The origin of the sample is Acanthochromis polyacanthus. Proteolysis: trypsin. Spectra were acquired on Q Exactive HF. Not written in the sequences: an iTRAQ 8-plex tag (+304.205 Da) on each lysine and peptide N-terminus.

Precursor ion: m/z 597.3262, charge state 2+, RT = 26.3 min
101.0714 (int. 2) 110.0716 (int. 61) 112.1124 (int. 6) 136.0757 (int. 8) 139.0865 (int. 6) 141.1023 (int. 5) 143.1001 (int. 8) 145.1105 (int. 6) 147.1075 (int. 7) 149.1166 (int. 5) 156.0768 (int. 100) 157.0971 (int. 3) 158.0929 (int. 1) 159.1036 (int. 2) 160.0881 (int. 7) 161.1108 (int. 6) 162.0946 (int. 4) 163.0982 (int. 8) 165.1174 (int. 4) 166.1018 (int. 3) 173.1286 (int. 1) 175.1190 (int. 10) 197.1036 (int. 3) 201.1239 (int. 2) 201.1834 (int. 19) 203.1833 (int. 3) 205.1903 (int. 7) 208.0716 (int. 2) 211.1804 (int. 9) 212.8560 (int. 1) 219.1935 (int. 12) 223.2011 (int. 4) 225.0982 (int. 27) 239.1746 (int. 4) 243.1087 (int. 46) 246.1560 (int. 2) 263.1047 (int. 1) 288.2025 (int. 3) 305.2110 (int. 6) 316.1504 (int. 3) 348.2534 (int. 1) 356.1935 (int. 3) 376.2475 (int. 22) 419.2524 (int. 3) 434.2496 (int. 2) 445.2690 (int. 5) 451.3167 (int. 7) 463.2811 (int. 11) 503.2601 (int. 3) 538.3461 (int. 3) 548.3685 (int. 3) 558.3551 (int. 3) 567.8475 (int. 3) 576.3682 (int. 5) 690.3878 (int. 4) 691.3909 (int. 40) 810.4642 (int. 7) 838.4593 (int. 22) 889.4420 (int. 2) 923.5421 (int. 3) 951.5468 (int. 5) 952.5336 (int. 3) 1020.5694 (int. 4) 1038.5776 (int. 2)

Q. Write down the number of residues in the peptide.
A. It contains 8 residues.

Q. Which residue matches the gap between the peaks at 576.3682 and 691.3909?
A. The gap is 115.0227, which matches aspartate (D), residue mass 115.0269.

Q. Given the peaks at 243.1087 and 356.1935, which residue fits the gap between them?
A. Peak-to-peak difference 113.0848; matches leucine or isoleucine (L/I), residue mass 113.0841.

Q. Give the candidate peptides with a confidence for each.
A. ASIDFLSH 99%

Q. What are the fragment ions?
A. y1 156.0768; y2 243.1087; y3 356.1935; y4 503.2601; b1 376.2475; b2 463.2811; b3 576.3682; b4 691.3909; b5 838.4593; b6 951.5468; b7 1038.5776; y2-H2O 225.0982; b2-H2O 445.2690; b3-H2O 558.3551; b7-H2O 1020.5694; a1 348.2534; a3 548.3685; a5 810.4642; internal SI-CO 173.1286; internal SI 201.1239; internal DF 263.1047; internal SID 316.1504; imm H 110.0716; intact tag 305.2110

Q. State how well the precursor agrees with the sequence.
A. That is an error of -1.4 ppm, since the calculated m/z is 597.3270.

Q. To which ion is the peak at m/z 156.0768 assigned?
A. Ion: y1. m/z: 156.0768. Corresponds to the last residue (H), charge 1+.